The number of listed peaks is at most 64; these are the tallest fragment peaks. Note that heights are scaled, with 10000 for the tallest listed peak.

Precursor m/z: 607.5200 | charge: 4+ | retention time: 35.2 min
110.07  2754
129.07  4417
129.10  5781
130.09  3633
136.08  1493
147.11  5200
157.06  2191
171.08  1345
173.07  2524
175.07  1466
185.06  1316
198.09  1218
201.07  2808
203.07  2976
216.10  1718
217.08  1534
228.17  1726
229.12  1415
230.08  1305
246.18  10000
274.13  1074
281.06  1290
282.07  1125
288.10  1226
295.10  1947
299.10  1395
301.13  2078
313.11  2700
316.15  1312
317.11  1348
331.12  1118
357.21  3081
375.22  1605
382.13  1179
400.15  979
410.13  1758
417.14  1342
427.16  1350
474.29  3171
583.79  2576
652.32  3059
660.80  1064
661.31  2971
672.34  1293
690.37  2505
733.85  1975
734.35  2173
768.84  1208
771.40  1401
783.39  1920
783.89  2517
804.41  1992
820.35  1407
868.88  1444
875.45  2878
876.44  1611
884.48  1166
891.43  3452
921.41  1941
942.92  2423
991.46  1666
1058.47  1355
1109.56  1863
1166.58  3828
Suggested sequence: ASDN[+0.9840]PC[+57.0215]SEVYHGPHANSEVEVK
ID confidence: moderate, 70%
Lower-ranked matches: ASDNPC[+57.0215]SEVYHGPHANSEVEVK selected as M+1, very low, 25%
The 1 Da shift has two readings: isotope or deamidation.
Protein's organism: Homo sapiens
Peak annotations (best match):
- 110.07: H immonium
- 129.10: y_1-H2O+
- 130.09: y_1-NH3+
- 136.08: Y immonium
- 147.11: y_1+
- 175.07: SD-CO internal
- 185.06: SD-H2O internal
- 203.07: SD internal
- 217.08: SE internal
- 228.17: y_2-H2O+
- 229.12: EV internal
- 246.18: y_2+
- 301.13: YH internal
- 313.11: NSE-H2O internal
- 316.15: SEV internal
- 331.12: NSE internal
- 357.21: y_3-H2O+
- 375.22: y_3+
- 474.29: y_4+
- 583.79: y_11++
- 652.32: y_12++
- 690.37: y_6+
- 733.85: y_13++
- 734.35: y_13++ M+1
- 783.39: y_14++
- 783.89: y_14++ M+1
- 804.41: y_7+
- 875.45: y_8+
- 891.43: y_16++
- 1109.56: y_10+
- 1166.58: y_11+

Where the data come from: Species of origin: Homo sapiens. Fragmented by HCD.